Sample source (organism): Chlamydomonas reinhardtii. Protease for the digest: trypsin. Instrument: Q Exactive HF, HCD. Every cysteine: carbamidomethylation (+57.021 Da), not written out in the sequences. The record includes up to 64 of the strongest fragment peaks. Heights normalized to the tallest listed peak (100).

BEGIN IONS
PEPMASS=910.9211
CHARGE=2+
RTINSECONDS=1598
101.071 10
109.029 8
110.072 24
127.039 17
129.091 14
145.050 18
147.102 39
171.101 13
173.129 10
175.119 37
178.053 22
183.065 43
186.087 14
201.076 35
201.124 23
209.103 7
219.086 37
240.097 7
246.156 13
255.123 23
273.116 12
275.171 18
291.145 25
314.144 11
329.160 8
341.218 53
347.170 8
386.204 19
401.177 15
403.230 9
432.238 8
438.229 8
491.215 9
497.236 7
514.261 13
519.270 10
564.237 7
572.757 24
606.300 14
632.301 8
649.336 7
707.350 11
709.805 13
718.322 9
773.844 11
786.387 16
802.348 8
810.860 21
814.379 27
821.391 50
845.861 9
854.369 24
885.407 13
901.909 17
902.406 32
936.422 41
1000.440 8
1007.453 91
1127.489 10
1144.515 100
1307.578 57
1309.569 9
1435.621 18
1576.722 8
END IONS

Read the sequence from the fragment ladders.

The precursor at m/z 910.9211 with charge 2+ has a neutral mass of 1819.828 Da.

The y series is read from the C-terminus and starts from water plus a proton (19.018):
y1 175.119: +156.101 = R
y2 246.156: +71.037 = A
y3 432.238: +186.082 = W
y4 519.270: +87.032 = S
y5 606.300: +87.030 = S
y6 707.350: +101.050 = T
y7 821.391: +114.041 = N
y8 936.422: +115.031 = D
y9 1007.453: +71.031 = A
y10 1144.515: +137.062 = H
y11 1307.578: +163.063 = Y
y12 1435.621: +128.043 = Q
How far from the last y ion to MH+? 385.21 = a stretch that the mass alone does not identify

Stepping through the b ions from the N-terminus, beginning from a proton (1.007):
b2 201.124: +200.117 = a gap that may be L/I + S, or T + V (this step gives no order)
b4 386.204: +185.080 = a gap that may be A + N, or G + Q (this step gives no order)
b5 514.261: +128.057 = Q
b7 814.379: +300.118 = a gap that may be H + Y, or N + W (this step gives no order)
b ion 1000.440: +186.061 = a gap that may be W, or A + D, or E + G (this step gives no order)

Result: <200.117><185.080>QYHADNTSSWAR, incomplete where a mass is shown.

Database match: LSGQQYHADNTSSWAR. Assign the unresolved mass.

200.117: LS, 200.116 by calculation
185.080: GQ, 185.080 by calculation
Whole peptide: calculated 1819.824 Da, measured 1819.828.

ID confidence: 99%
Matched peaks:
mz,ion
1144.515,y(10)
1007.453,y(9)
1307.578,y(11)
821.391,y(7)
936.422,y(8)
175.119,y(1)
902.406,parent-NH3(2+)
814.379,b(7)
854.369,y(15)(2+)
572.757,y(10)(2+)
110.072,immonium H
201.124,b(2)
810.860,y(14)(2+)
386.204,b(4)
1435.621,y(12)
901.909,parent-H2O(2+)
786.387,a(7)
401.177,int SGQQ
606.300,y(5)
186.087,int GQ
246.156,y(2)
709.805,y(12)-NH3(2+)
514.261,b(5)
773.844,y(13)-NH3(2+)
314.144,int GQQ
707.350,y(6)
101.071,immonium Q
1127.489,y(10)-NH3
173.129,a(2)
519.270,y(4)
845.861,y(15)-NH3(2+)
718.322,y(12)(2+)
432.238,y(3)
1000.440,b(9)
802.348,y(14)-NH3(2+)
209.103,int HA
497.236,b(5)-NH3